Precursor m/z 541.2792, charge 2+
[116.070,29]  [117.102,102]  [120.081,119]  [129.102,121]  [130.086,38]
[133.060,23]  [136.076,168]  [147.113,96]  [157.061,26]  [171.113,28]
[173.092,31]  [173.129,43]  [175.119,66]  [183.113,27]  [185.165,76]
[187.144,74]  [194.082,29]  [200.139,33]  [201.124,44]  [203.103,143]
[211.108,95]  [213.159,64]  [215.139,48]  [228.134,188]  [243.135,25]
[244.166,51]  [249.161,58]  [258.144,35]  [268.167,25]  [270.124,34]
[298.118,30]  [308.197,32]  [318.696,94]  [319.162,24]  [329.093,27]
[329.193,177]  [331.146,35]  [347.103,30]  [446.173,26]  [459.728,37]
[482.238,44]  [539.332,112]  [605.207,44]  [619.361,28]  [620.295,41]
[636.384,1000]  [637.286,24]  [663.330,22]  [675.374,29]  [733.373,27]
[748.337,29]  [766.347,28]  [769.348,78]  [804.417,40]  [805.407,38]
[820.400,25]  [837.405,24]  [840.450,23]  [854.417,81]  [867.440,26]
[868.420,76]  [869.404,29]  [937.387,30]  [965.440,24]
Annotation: {"y_1": 175.12, "y_3": 329.19, "y_5": 539.33, "y_6": 636.38, "y_6++": 318.70, "y_8": 854.42, "b_2": 228.13, "b_3": 331.15, "b_4": 446.17, "y_6-NH3": 619.36, "b_2-NH3": 211.11, "a_2": 200.14, "IPG internal": 268.17, "PPI internal": 308.20, "QCD internal": 347.10}
Peptide call: VQCDPPIPGR
Match confidence: 0.99
Lower-ranked matches: none in contention
Modifications: none
Chemical formula: C46H76N14O14S
Monoisotopic mass: 1080.5386 Da
Mass error: +4.8 ppm
Explained intensity: 46%
Bonds covered: 6 of 9
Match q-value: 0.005
Measured neutral mass: 1080.544 Da
Residues the ladder does not order: V1-Q2, P6-I7, P8-G9

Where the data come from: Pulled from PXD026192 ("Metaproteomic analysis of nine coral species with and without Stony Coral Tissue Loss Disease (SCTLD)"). The sample: organism: Colpophyllia natans; material: coral nubbin (tissue with skeleton). Protease for the digest: trypsin. Instrument of acquisition: Orbitrap Fusion Lumos.